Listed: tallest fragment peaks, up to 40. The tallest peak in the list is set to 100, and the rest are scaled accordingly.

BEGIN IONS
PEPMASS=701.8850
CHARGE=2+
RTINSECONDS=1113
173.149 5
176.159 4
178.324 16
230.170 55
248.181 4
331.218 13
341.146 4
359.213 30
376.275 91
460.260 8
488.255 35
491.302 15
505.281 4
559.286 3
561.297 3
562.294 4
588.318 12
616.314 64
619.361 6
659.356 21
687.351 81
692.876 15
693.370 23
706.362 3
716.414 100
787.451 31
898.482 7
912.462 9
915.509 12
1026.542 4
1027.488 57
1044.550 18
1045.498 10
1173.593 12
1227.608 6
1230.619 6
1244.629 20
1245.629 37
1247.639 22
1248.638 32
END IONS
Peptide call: [TMT6plex]-EEQAPQN[Deamidated]K[TMT6plex]
Probability: 99%
Molecular formula: C54[13C]8H101N13[15N]2O21
Intensity explained: 79%
Bonds covered: 7 of 7
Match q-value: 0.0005
Source protein: L-lactate dehydrogenase A chain (Ldha, P06151)
Location: 15-22
Species: Mus musculus
Identified fragments:
whole tag	230.170
a1	331.218
internal PQN[Deamidated]	341.146
b1	359.213
y1	376.275
a2	460.260
b2	488.255
y2	491.302
a3	588.318
b3	616.314
y3	619.361
a4	659.356
b4	687.351
parent-18^2	692.876
parent-17^2	693.370
y4	716.414
y5	787.451
y6-17	898.482
b6	912.462
y6	915.509
y7-18	1026.542
b7	1027.488
y7	1044.550

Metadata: The material is from Mus musculus. Conditions of this sample: strain: C57BL/6J; material: quadriceps muscle; extract: TiO2 phosphopeptide enrichment (acetyl-lysine flow-through); sex: male; mixed groups: young, aged, aged + Corylin, pooled reference. Proteolysis: trypsin. Instrument | Orbitrap Fusion Lumos.